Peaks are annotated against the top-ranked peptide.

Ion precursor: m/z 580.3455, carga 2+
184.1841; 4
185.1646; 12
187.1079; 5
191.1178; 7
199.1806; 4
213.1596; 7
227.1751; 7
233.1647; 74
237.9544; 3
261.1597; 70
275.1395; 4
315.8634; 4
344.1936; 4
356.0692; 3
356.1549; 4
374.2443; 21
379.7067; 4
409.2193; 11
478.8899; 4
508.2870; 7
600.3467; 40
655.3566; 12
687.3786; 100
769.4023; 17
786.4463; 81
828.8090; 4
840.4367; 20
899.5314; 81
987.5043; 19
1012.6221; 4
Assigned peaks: 600.3467: y5; 687.3786: y6; 344.1936: y6²⁺; 786.4463: y7; 899.5314: y8; 1012.6221: y9; 261.1597: b2; 374.2443: b3; 233.1647: a2; 185.1646: internal LV-CO; 187.1079: internal VS; 199.1806: internal LL-CO; 213.1596: internal LV; 227.1751: internal LL
Best hit: FLLVSPINTR
Reliability: confident, 99%
Modified residues: none | Chemical formula: C54H90N14O14 | Mass error: +0.3 ppm | Share of listed intensity explained: 80% | Cleavages seen: 5 of 9 | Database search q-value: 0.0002 | Observed mass: 1158.676 Da
Looks chimeric with: TAFANFVSFR [z=2] - 409.2193: y3; 508.2870: y4; 655.3566: y5; 769.4023: y6; 840.4367: y7; 987.5043: y8

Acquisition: The material is from Chlorobaculum tepidum TLS. Recorded for this sample: material: extracellular sulfur globules; time: 20 hours post incubation. Proteins were cut into peptides with trypsin. Note that fragmentation was by HCD.